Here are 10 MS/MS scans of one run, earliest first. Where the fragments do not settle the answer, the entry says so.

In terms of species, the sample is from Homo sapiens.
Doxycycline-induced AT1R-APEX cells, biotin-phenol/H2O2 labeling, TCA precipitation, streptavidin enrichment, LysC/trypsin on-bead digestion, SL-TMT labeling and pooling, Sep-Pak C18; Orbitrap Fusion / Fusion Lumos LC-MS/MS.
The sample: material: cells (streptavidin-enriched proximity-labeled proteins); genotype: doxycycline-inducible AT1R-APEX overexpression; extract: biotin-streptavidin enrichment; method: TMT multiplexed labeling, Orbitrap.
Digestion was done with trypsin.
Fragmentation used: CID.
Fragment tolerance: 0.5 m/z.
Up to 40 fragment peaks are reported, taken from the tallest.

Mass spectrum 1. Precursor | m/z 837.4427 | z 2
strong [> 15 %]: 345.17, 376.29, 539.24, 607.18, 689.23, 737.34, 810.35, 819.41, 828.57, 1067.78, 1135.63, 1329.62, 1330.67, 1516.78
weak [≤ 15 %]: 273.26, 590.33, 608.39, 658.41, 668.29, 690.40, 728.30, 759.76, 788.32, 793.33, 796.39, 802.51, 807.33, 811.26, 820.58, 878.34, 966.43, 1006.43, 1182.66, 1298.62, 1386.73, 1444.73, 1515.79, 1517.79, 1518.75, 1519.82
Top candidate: (tmt)-N(deam)FDTGLQEYK(tmt) (confident)
Chemical formula: C70[13C]8H118N14[15N]2O24 | Precursor error: -0.3 ppm | Matched intensity: 61% | Organism: Homo sapiens
Marked peaks: [(345.17, "b1"), (376.29, "y1"), (539.24, "y2"), (590.33, "b3-NH3"), (607.18, "b3"), (668.29, "y3"), (737.34, "a5"), (796.39, "y4"), (828.57, "parent-H2O++"), (878.34, "b6"), (966.43, "y6"), (1006.43, "b7"), (1067.78, "y7"), (1135.63, "b8"), (1182.66, "y8"), (1298.62, "b9"), (1329.62, "y9"), (1330.67, "y9 isotope")]

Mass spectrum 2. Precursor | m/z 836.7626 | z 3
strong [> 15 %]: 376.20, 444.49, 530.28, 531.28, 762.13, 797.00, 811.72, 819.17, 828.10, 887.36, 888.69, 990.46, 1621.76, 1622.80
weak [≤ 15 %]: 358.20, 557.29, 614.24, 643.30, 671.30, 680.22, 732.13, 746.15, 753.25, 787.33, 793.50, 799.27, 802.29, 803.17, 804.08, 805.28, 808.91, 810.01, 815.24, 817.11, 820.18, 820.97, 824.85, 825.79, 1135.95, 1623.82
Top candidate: (tmt)-SSPLGQNDN(deam)SEYVPM(ox)LPGK(tmt) (possible) or (tmt)-SSPLGQN(deam)DNSEYVPM(ox)LPGK(tmt) (unlikely)
The peaks do not settle the modification site.
Organism: Homo sapiens
Marked peaks (first sequence): [(358.20, "y1-H2O"), (376.20, "y1"), (444.49, "y6++"), (530.28, "y3"), (531.28, "y3 isotope"), (614.24, "b4"), (643.30, "y4"), (671.30, "b5"), (680.22, "b11++"), (753.25, "b12-H2O++ or b12-NH3++"), (762.13, "b12++"), (799.27, "b6"), (802.29, "b13-H2O++"), (811.72, "b13++"), (887.36, "y6"), (990.46, "b16++"), (1621.76, "b13")]

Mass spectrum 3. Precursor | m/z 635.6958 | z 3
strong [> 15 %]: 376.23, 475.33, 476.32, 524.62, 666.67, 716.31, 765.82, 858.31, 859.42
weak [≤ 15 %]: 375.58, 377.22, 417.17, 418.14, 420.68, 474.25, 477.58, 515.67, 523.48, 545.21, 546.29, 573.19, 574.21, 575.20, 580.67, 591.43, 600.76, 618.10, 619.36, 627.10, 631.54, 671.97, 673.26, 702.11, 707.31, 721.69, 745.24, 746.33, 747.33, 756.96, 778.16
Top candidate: (tmt)-AEVN(deam)TIPGFDGVVK(tmt) (probable)
Chemical formula: C81[13C]8H143N17[15N]2O26 | Precursor error: -0.3 ppm | Matched intensity: 77% | Organism: Homo sapiens
Marked peaks: [(376.23, "y1"), (377.22, "y1 isotope"), (475.33, "y2"), (476.32, "y2 isotope"), (515.67, "y8-NH3++ or y8-H2O++"), (524.62, "y8++"), (580.67, "y9++ or b9++"), (666.67, "b11++"), (716.31, "b12++"), (745.24, "b5"), (746.33, "y5"), (747.33, "y5 isotope"), (765.82, "b13++"), (858.31, "b6")]

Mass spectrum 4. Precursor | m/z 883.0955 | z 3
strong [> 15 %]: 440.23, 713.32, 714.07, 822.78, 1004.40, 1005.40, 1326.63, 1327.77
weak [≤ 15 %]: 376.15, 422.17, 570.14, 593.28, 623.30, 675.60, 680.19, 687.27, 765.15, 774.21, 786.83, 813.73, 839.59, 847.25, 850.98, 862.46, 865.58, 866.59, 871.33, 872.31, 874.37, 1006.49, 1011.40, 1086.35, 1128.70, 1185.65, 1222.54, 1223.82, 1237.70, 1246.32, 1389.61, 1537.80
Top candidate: (tmt)-AC(cam)LISLGYDIGNDPQGEAEFAR with a sodium ion in place of a proton (+21.982 Da) (unlocalised) (possible)
Marked peaks: [(376.15, "y3-NH3"), (593.28, "y5"), (687.27, "b4"), (713.32, "y13++"), (774.21, "b5"), (822.78, "b13++"), (1004.40, "y9"), (1005.40, "y9 isotope"), (1222.54, "b9")]

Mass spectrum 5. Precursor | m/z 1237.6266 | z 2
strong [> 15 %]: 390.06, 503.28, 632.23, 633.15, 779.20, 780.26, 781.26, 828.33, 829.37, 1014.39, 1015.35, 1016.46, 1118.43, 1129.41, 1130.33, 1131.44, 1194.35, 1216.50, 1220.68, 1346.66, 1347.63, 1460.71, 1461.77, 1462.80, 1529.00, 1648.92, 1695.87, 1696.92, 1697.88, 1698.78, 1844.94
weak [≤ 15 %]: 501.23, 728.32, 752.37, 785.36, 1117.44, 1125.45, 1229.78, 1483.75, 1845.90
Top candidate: (tmt)-C(cam)IEFPAGLIDDGETPEAAALR (confident)
Chemical formula: C105[13C]4H173N26[15N]O36S | Precursor error: +1.0 ppm | Matched intensity: 28% | Organism: Homo sapiens
Marked peaks: [(390.06, "b1"), (501.23, "y5"), (503.28, "b2"), (632.23, "b3"), (779.20, "b4"), (828.33, "y8"), (1014.39, "y10"), (1117.44, "b8"), (1129.41, "y11"), (1460.71, "b11"), (1695.87, "y17"), (1844.94, "b15"), (1845.90, "b15 isotope")]

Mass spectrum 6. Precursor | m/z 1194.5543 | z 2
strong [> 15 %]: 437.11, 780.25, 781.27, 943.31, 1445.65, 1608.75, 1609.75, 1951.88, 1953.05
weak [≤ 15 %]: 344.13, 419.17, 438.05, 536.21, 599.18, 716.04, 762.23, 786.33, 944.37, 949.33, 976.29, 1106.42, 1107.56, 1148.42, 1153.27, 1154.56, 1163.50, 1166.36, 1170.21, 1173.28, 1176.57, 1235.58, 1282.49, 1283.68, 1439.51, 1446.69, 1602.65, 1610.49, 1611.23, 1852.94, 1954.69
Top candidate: (tmt)-DLGDGVYGFEYYPM(ox)VPGTY (probable)
Chemical formula: C109[13C]4H155N20[15N]O34S | Precursor error: +2.9 ppm | Matched intensity: 88% | Organism: Homo sapiens
Marked peaks: [(419.17, "y4-H2O"), (437.11, "y4"), (438.05, "y4 isotope"), (536.21, "y5"), (762.23, "y7-H2O"), (780.25, "y7"), (781.27, "y7 isotope"), (786.33, "b6"), (943.31, "y8"), (944.37, "y8 isotope"), (949.33, "b7"), (1106.42, "y9"), (1107.56, "y9 isotope"), (1235.58, "y10"), (1282.49, "b10"), (1283.68, "b10 isotope"), (1439.51, "y12"), (1445.65, "b11"), (1446.69, "b11 isotope"), (1602.65, "y13"), (1608.75, "b12"), (1609.75, "b12 isotope"), (1852.94, "b14"), (1951.88, "b15"), (1953.05, "b15 isotope")]

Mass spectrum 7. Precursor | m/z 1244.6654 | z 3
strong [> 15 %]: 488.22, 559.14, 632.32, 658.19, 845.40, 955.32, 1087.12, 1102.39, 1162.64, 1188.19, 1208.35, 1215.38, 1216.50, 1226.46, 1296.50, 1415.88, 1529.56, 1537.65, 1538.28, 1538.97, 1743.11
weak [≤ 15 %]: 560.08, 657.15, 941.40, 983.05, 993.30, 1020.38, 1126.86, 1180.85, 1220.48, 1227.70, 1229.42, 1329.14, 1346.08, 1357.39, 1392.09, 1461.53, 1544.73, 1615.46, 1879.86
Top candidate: (tmt)-EEAVPEASPVTQAGASVITVETVIQENVGAQK(tmt), carrying a sodium ion in place of a proton (+21.982 Da) at an undetermined site (possible)
Marked peaks: [(488.22, "b2"), (559.14, "b3"), (560.08, "b3 isotope"), (632.32, "y4"), (658.19, "b4"), (845.40, "y6"), (955.32, "b7"), (1102.39, "y8"), (1188.19, "y21-H2O++"), (1215.38, "y9"), (1216.50, "y9 isotope"), (1220.48, "b10-H2O"), (1346.08, "y24++"), (1415.88, "y11 or y26-H2O++"), (1538.28, "y28++"), (1879.86, "y15")]

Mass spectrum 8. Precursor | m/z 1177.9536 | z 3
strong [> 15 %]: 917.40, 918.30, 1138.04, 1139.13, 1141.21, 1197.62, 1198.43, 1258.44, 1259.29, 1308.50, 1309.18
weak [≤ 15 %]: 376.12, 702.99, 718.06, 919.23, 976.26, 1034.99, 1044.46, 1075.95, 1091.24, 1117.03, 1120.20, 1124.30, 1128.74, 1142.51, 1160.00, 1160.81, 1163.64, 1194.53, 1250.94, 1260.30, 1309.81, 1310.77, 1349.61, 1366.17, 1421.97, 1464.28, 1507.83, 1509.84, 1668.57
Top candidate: (tmt)-GTEWVDPEDPTVIAENELLGAAAAIEAAAK(tmt), carrying a sodium ion in place of a proton (+21.982 Da) at an undetermined site (possible)
Marked peaks: [(376.12, "y1"), (702.99, "b4"), (718.06, "y5"), (917.40, "b6"), (918.30, "b6 isotope"), (1044.46, "y9"), (1124.30, "b18++"), (1128.74, "y21-H2O++"), (1138.04, "y21++"), (1258.44, "b9"), (1259.29, "b9 isotope"), (1308.50, "y24++"), (1366.17, "y25++"), (1507.83, "b27++"), (1668.57, "b13")]

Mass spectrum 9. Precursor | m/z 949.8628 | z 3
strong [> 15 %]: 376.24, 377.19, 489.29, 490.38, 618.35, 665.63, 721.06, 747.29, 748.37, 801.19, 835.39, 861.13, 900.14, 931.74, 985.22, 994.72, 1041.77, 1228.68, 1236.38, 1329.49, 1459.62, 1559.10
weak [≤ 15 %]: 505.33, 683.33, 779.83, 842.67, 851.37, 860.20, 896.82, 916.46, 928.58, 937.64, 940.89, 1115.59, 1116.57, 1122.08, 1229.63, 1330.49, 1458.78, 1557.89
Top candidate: (tmt)-TEDLIQSVLTEVEAQTIEELK(tmt) with an M+1 precursor (confident)
Chemical formula: C119[13C]8H214N26[15N]2O44 | Matched intensity: 58% | Organism: Homo sapiens
Marked peaks: [(376.24, "y1"), (377.19, "y1 isotope"), (489.29, "y2"), (618.35, "y3"), (665.63, "b10++"), (721.06, "b11-H2O++"), (747.29, "y4"), (748.37, "y4 isotope"), (779.83, "b12++"), (916.46, "y14++"), (985.22, "b16-H2O++"), (1041.77, "b17-H2O++"), (1115.59, "b8"), (1228.68, "b9"), (1229.63, "b9 isotope"), (1236.38, "b20++"), (1458.78, "b11"), (1557.89, "b12")]

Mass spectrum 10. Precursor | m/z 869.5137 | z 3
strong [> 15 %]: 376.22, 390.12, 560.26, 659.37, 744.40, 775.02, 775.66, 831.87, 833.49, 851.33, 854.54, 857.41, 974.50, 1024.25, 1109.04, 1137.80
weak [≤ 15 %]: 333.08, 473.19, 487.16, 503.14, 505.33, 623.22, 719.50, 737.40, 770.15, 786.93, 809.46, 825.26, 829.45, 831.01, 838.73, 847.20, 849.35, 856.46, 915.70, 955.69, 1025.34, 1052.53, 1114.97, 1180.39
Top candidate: (tmt)-THLQVIISVSQLIADVVGIGGTR with an M+1 precursor (possible) or (tmt)-THLQ(deam)VIISVSQLIADVVGIGGTR (unlikely) or (tmt)-THLQVIISVSQ(deam)LIADVVGIGGTR (unlikely)
The 1 Da shift has two readings: isotope or deamidation.
Marked peaks (first sequence): [(333.08, "y3"), (390.12, "y4"), (503.14, "y5"), (560.26, "y6"), (659.37, "y7"), (775.02, "b12++"), (786.93, "y16++"), (831.87, "b13++"), (856.46, "y9-NH3"), (915.70, "b15-H2O++"), (974.50, "b16++"), (1052.53, "b18++"), (1109.04, "b19++")]